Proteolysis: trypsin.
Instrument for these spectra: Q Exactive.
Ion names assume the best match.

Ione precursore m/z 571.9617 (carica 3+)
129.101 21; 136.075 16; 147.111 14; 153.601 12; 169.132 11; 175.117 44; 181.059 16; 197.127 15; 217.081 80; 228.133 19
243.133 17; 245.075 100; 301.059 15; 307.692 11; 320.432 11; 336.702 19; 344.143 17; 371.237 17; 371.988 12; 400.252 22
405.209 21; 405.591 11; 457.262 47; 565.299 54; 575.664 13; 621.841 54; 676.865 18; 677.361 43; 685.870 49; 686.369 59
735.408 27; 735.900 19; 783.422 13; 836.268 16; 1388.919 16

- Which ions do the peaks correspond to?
  y1 (175.117), y5 2+ (307.692), y8 2+ (457.262), y10 2+ (565.299), y11 2+ (621.841), y12 2+ (685.870), y13 2+ (735.408), b2 (245.075), b3 (344.143), y12-H2O 2+ (676.865), y12-NH3 2+ (677.361), a2 (217.081), PV-CO internal (169.132), PV internal (197.127), VQ internal (228.133), IE internal (243.133), y12 2+ iso1 (686.369)

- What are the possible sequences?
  {"DEVQLTDIEGRPVSR": 0.99}

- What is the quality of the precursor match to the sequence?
  Since the calculated m/z is 571.9637, the error works out to -3.5 ppm.